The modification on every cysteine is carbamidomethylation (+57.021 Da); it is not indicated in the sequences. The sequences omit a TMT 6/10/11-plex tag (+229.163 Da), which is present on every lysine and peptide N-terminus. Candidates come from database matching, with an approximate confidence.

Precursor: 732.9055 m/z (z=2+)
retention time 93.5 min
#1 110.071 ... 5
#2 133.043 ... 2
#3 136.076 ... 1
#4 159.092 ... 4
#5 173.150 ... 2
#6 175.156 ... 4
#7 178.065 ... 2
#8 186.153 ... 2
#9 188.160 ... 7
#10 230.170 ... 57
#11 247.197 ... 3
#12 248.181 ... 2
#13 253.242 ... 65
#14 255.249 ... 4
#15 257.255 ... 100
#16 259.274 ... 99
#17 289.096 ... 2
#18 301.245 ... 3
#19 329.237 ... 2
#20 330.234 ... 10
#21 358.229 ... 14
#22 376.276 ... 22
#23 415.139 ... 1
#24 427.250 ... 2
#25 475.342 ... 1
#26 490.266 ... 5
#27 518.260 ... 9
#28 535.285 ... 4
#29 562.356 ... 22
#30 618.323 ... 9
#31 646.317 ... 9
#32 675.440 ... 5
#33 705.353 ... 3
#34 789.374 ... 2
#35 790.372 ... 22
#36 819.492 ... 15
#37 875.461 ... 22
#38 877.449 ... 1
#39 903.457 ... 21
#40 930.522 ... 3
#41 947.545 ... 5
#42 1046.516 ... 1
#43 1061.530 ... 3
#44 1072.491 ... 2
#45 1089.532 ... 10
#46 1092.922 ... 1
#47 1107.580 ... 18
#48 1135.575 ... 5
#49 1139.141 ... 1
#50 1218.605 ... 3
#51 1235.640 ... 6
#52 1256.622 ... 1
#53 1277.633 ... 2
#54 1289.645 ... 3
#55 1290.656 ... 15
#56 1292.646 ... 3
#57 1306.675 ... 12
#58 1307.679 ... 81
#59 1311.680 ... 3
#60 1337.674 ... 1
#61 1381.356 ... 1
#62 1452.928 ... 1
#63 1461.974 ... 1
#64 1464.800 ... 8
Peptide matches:
* QCQSGLWK (0.99)
Modifications: only the fixed ones | Molecular formula: C59[13C]8H107N15[15N]2O17S | Error: +0.3 ppm | Bond coverage: 6 of 7 | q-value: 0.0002 | Protein: Fibronectin type-III domain-containing protein (MGAL_10B021011, A0A8B6GZ64) | Protein positions: 198-205 | Species: Mytilus galloprovincialis | Order not fixed by the main ion series: S4-G5
Marked peaks: Imm-C(cam) at 133.04; Imm-W at 159.09; whole tag at 230.17; a1 at 330.23; b1 at 358.23; y1 at 376.28; a2 at 490.27; b2 at 518.26; y2 at 562.36; a3 at 618.32; b3 at 646.32; y3 at 675.44; b5 at 790.37; y5 at 819.49; a6 at 875.46; b6 at 903.46; y6-NH3 at 930.52; y6 at 947.55; b7 at 1089.53; y7 at 1107.58; precursor at 1464.80

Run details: Sample species: Mytilus galloprovincialis. Sample conditions: run type: fraction series; material: gills; mixed conditions: control, solvent control (acetone) and TDCPP 10 µg/L at 7 and 28 days; extract: high pH reversed-phase peptide fraction; fraction: fraction 7. Enzyme used for proteolysis: trypsin. The mass spectrometer was LTQ Orbitrap Elite.